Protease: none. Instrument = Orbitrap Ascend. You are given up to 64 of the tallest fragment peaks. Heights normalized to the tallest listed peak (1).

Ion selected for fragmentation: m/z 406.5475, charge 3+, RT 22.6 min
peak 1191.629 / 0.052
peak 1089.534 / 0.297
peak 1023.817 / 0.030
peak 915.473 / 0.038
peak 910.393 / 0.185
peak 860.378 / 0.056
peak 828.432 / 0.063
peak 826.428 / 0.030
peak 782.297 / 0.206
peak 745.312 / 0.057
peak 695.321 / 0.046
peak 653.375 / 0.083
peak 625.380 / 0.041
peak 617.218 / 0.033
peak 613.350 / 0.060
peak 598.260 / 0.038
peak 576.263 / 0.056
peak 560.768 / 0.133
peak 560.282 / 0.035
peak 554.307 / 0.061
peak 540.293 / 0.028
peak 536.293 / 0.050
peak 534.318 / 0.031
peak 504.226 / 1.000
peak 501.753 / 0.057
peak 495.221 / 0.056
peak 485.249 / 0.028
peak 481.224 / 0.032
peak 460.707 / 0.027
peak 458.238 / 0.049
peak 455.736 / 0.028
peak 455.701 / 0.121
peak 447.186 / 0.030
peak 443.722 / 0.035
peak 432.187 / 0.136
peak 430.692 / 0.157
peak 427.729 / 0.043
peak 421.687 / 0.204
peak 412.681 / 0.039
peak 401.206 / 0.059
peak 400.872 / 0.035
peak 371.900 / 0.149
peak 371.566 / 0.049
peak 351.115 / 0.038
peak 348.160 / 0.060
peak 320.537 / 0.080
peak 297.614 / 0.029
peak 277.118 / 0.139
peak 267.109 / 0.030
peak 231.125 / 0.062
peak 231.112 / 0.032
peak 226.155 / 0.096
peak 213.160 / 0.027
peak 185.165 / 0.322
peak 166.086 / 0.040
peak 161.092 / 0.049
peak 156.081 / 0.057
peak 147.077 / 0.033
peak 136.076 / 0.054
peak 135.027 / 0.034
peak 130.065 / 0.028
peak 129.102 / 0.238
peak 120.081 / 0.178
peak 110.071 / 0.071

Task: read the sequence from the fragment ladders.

The precursor is at m/z 406.5475, its charge is 3+, and its neutral mass is 1216.621 Da.

With water plus a proton (19.018) as the starting point, the y ladder from the C-terminus reads:
y1 166.086: +147.068 = F
y3 485.249: +319.163 = perhaps R + Y (order unknown)
y4 613.350: +128.101 = K
y6 828.432: +215.082 = perhaps N + T, or Q + S (order unknown)
y7 915.473: +87.041 = S
y9 1089.534: +174.061 = perhaps A + C, or S + S (order unknown)
From the last y ion to the intact peptide (MH+): 128.09 = K

Result: K<gap 174.061>S<gap 215.082>K<gap 319.163>F, incomplete where a mass is shown.

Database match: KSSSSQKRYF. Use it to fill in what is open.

The gap of 174.061 is SS, calculated 174.064.
The gap of 215.082 is SQ, calculated 215.091.
The gap of 319.163 is RY, calculated 319.164.
Peptide mass: 1216.620 Da (calculated).

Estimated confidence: 99%
Fragment matches:
ion	m/z
Imm-F	120.081
Imm-Y	136.076
y1	166.086
p-NH3^3+	400.872
y7^2+	458.238
y3	485.249
y8^2+	501.753
y4	613.350
y6	828.432
y7	915.473
y9	1089.534